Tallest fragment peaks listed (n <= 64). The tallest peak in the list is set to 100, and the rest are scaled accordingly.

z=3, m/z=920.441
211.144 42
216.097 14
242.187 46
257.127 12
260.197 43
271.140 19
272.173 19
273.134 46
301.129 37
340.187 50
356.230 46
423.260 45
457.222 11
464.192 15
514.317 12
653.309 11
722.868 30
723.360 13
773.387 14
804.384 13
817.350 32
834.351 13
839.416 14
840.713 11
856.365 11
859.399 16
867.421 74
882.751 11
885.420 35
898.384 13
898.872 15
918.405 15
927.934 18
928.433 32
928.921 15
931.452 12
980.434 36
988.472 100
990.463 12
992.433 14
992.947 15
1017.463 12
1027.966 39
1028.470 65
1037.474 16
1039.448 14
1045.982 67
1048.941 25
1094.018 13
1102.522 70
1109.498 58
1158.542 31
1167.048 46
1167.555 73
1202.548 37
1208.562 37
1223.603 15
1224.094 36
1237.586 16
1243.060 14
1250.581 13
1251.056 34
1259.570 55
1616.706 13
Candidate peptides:
#1 IKNWYAEHTSMLREDAMMEYLK (confidence 90%)
PTMs: none; Molecular formula: C122H187N31O36S3; Monoisotopic mass: 2758.2917 Da; Bond coverage: 10 of 21; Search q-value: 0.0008; From protein: FERM domain-containing protein (DPMN_055454, A0A9D4CQT9); Taxon: Dreissena polymorpha; Order not shown by the fragments: I1-K2, T9-D15, A16-E19, L21-K22
Explained peaks:
* 260.197 = y2 +LK
* 423.260 = y3 +Y
* 885.420 = y7
* 859.399 = y14 2+
* 927.934 = y15 2+ +H
* 992.433 = y16 2+ +E
* 1027.966 = y17 2+ +A
* 1109.498 = y18 2+ +Y
* 1202.548 = y19 2+ +W
* 1259.570 = y20 2+ +N
* 242.187 = b2 +IK
* 356.230 = b3 +N
* 1250.581 = b20 2+
* 867.421 = y7-H2O
* 1251.056 = y20-NH3 2+
* 464.192 = int. NWY
* 928.433 = y15 2+ M+1
* 1028.470 = y17 2+ M+1

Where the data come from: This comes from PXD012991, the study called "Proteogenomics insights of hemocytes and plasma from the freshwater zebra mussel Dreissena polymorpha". Derived from Dreissena polymorpha. Digestion of the proteins employed trypsin. The instrument used was Q Exactive.